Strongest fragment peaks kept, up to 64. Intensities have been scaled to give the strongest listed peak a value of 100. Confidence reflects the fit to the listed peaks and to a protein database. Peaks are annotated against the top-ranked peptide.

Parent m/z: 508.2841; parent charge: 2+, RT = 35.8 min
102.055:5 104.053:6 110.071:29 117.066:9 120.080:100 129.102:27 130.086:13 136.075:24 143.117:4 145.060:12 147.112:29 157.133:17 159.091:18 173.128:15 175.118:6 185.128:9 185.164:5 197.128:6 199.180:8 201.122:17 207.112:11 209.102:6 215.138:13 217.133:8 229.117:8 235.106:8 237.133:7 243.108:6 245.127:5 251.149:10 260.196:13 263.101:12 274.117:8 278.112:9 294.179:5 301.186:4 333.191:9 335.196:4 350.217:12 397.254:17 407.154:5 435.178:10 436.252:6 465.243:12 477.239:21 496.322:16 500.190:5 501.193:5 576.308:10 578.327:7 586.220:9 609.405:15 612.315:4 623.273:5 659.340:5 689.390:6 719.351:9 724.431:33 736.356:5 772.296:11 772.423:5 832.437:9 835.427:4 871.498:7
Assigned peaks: {"y1": 147.112, "y2": 260.196, "y3": 397.254, "y4": 496.322, "y5": 609.405, "y6": 724.431, "y7": 871.498, "y7 2+": 436.252, "b2": 145.060, "b4": 407.154, "y1-H2O": 129.102, "y1-NH3": 130.086, "b3-H2O": 274.117, "a2": 117.066, "int DI-CO": 201.122, "int SF-CO": 207.112, "int DI": 229.117, "int SF": 235.106, "int VH": 237.133, "int HI": 251.149, "int FD": 263.101, "int IVH": 350.217, "int DIVH": 465.243, "imm H": 110.071, "imm F": 120.080}
Call: GSFDIVHIK, firm, 99%
Theoretical neutral mass: 1014.5498 Da | Precursor error: +3.8 ppm | Explained intensity: 57% | Backbone bonds with an ion: 7 of 8 | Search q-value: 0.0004

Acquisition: Organism: Actinia fragacea. Sample conditions: extract: SDT buffer protein extract, trypsin digest. The digesting enzyme was trypsin. The mass spectrometer used for acquisition was Q Exactive HF.